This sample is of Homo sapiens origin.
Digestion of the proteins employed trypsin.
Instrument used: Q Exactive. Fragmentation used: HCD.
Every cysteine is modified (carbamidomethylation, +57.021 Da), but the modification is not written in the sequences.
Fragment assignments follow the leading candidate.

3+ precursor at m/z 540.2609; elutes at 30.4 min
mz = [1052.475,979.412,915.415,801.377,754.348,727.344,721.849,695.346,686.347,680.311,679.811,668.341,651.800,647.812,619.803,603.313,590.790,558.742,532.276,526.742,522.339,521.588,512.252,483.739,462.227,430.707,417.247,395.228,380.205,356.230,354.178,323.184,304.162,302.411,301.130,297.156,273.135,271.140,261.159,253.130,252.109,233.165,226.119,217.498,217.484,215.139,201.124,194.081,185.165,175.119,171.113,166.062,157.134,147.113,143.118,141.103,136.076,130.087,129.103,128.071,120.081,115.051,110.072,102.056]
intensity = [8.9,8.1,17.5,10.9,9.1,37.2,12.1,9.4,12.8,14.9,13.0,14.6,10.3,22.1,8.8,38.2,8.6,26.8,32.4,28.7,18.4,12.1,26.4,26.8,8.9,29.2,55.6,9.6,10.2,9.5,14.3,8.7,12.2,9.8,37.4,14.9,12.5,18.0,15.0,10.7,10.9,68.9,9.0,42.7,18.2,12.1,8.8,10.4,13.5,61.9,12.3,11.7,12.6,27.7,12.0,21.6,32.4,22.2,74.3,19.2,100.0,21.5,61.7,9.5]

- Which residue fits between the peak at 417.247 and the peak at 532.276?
  Measured gap 115.029 versus residue mass 115.027: a match to aspartate (D).

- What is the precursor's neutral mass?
  Take the m/z, subtract 1.00728, multiply what remains by 3, and you get 1617.761 Da.

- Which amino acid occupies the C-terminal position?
  Arginine, symbol R.

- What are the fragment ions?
  y(1)+ 175.119, y(2)+ 304.162, y(3)+ 417.247, y(4)+ 532.276, y(5)+ 603.313, y(8)+ 979.412, y(9)++ 558.742, y(10)++ 679.811, b(2)+ 261.159, y(6)-CH4SO+ 686.347, y(7)-CH4SO+ 801.377, y(8)-CH4SO+ 915.415, y(9)-CH4SO+ 1052.475, y(9)-CH4SO++ 526.742, y(10)-CH4SO++ 647.812, a(2)+ 233.165, E immonium 102.056, H immonium 110.072, F immonium 120.081, y(10)++ 13C 680.311

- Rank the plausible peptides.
  LFK[+114.0429]HNDM[+15.9949]ADLER - high

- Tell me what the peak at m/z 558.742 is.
  For m/z 558.742, the assignment is y(9)++: the last 9 residues (HNDMADLER), charge 2+.